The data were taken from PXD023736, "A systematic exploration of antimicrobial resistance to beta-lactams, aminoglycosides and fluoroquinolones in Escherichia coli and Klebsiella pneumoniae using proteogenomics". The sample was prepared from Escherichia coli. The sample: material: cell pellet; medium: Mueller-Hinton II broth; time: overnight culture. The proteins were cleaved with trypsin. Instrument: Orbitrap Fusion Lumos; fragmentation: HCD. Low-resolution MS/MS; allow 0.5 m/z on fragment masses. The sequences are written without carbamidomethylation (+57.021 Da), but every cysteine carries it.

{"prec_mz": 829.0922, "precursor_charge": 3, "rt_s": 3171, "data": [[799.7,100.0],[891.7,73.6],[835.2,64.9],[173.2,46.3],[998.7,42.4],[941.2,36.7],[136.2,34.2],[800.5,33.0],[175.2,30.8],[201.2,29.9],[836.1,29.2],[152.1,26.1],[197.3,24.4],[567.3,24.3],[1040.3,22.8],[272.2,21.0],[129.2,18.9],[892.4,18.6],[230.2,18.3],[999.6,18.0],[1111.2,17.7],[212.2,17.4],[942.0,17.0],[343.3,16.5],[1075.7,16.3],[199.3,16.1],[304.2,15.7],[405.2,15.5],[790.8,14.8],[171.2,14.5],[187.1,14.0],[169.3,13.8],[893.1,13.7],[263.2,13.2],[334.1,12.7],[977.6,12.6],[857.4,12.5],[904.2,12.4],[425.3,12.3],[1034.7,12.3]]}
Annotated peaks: 173.2: a2 | 175.2: y1 | 201.2: b2 | 272.2: b3 | 304.2: y2 | 343.3: b4 | 799.7: y15++ | 835.2: y16++ | 891.7: y17++ | 941.2: y18++ | 998.7: y19++
Matches:
1) TVAAM(ox)DVLAPGIGEIIGGSQREER	90%
Modifications: oxidation on M5 | Molecular formula: C104H177N31O37S | Error: -3.8 ppm | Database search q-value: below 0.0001 | Taxon: Escherichia coli | Observed mass: 2484.255 Da | Residues whose order the peaks leave open: T1-V2, P10-E22